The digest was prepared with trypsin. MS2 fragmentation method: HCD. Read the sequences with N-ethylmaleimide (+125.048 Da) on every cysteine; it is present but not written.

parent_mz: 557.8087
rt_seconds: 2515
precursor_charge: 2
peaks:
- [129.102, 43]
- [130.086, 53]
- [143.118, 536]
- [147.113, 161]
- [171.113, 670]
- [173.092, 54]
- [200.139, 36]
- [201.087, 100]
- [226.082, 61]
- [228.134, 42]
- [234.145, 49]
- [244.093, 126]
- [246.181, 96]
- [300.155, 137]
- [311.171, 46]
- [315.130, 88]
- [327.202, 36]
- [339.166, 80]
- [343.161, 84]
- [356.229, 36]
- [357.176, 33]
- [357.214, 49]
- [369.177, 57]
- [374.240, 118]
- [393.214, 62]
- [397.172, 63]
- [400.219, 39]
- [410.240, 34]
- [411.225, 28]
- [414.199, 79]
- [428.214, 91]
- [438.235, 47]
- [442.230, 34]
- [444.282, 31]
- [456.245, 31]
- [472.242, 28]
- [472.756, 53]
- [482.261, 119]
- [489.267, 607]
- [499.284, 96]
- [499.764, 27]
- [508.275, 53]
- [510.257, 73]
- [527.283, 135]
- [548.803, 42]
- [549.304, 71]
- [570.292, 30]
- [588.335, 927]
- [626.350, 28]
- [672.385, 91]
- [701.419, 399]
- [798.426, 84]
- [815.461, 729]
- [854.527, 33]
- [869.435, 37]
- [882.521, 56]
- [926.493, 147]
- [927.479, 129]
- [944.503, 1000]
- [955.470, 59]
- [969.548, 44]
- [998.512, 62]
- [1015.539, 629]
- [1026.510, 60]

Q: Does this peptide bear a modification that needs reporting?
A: Nope.

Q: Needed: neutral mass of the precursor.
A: With 1.00728 as the proton mass, (m/z − 1.00728) × 2 = 1113.603 Da.

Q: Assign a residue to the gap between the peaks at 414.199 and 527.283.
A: The step is 113.084; leucine or isoleucine (L/I) has residue mass 113.084 and matches it.

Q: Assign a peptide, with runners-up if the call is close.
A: VAENLVDQVK
Probability correct: 0.99

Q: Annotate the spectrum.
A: y1-H2O (129.10), y1-NH3 (130.09), a2 (143.12), y1 (147.11), b2 (171.11), internal AE-CO (173.09), internal NL-CO (200.14), internal AE (201.09), internal EN-H2O (226.08), internal NL (228.13), internal EN (244.09), y2 (246.18), b3 (300.16), internal AEN (315.13), internal NLV (327.20), internal ENL-H2O (339.17), internal VDQ (343.16), y3-H2O (356.23), internal ENL (357.18), y3-NH3 (357.21), y3 (374.24), b4-NH3 (397.17), b4 (414.20), internal AENL (428.21), internal NLVD (442.23), internal ENLV (456.25), y4-NH3 (472.24), y8^2 (472.76), y4 (489.27), a5 (499.28), y9-NH3^2 (499.76), y9^2 (508.28), b5-NH3 (510.26), b5 (527.28), p-H2O^2 (548.80), y5 (588.34), b6 (626.35), y6 (701.42), y7 (815.46), b8 (869.44), y8-H2O (926.49), y8-NH3 (927.48), y8 (944.50), y9-NH3 (998.51), y9 (1015.54)

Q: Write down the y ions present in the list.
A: y1, y2, y3, y4, y5, y6, y7, y8 and y9.